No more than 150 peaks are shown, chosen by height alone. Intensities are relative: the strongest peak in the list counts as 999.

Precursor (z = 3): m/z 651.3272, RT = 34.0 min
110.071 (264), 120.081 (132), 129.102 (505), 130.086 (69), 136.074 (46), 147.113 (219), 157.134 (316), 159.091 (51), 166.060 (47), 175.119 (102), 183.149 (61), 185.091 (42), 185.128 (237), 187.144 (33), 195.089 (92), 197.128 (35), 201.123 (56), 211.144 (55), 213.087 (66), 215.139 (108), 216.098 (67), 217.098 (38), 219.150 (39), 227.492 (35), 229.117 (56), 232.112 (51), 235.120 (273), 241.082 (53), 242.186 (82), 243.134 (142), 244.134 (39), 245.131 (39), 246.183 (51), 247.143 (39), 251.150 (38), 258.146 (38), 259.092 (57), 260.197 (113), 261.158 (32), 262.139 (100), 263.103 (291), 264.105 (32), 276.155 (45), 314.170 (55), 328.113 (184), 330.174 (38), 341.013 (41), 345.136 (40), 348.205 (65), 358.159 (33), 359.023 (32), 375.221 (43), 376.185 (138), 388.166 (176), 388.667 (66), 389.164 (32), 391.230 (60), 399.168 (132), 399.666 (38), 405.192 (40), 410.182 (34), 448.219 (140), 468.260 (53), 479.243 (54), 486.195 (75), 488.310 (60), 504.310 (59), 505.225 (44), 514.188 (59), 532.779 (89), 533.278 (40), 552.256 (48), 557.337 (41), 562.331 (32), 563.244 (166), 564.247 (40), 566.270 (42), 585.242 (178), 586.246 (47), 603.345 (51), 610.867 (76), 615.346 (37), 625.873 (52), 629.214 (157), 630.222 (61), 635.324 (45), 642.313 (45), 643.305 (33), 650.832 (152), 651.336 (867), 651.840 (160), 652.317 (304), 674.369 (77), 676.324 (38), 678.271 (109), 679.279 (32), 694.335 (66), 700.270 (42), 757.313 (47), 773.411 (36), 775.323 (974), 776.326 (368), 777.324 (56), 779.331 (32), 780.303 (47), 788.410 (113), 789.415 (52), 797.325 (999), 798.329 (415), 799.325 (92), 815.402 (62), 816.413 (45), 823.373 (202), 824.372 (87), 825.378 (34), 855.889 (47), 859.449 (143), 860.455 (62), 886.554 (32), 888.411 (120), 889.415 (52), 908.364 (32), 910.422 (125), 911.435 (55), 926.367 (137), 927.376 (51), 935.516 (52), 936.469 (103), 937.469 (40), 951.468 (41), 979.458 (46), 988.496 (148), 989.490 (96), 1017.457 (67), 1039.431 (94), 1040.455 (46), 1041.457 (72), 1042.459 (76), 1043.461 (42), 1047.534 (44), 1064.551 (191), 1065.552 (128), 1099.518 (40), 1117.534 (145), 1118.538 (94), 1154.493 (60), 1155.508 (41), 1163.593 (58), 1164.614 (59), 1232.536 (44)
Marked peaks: 147.11 = y1; 262.14 = y2; 448.22 = y3; 563.24 = y4; 678.27 = y5; 775.32 = y6; 388.17 = y6^2; 888.41 = y7; 1017.46 = y8; 1232.54 = y10; 855.89 = y14^2; 242.19 = b2; 935.52 = b8; 468.26 = b8^2; 1064.55 = b9; 532.78 = b9^2; 129.10 = y1-H2O; 130.09 = y1-NH3; 216.10 = y3-NH3^2; 757.31 = y6-H2O; 1047.53 = b9-NH3; 328.11 = PDD internal; 348.21 = PHL internal; 479.24 = PHLM internal; 566.27 = PHLMS internal; 694.34 = PHLMSQ internal; 110.07 = imm H; 159.09 = imm W; 388.67 = y6^2 13C; 533.28 = b9^2 13C; 564.25 = y4 13C; 679.28 = y5 13C; 776.33 = y6 13C; 777.32 = y6 13C2; 889.42 = y7 13C; 1065.55 = b9 13C
Call: IKPHLMSQELPDDWDK
Confidence: confident
Alternatives: n/a
Mods: none | Formula: C87H134N22O27S | Precursor error: +4.5 ppm | Matched intensity: 31% | Bonds covered: 10 of 15 | Precursor neutral mass: 1950.960 Da | Order not fixed by the main ion series: I1-K2, P3-M6, S7-Q8
Likely also present: FDLEPDSYC(+57.02)R, charge 2, m/z 651.27; its peaks: 175.12 = y1; 263.10 = b2; 376.19 = b3; 505.23 = b4; 585.24 = y4; 700.27 = y5; 797.33 = y6; 926.37 = y7

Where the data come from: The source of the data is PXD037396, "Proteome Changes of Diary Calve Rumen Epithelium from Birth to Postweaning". Organism(s): Bos taurus. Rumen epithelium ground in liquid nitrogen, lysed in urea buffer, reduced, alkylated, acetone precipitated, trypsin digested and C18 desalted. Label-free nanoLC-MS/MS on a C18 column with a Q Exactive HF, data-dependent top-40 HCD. Conditions of this sample: strain: Holstein; material: rumen epithelium. enzyme=trypsin. Mass spectrometer Q Exactive HF, fragmentation HCD.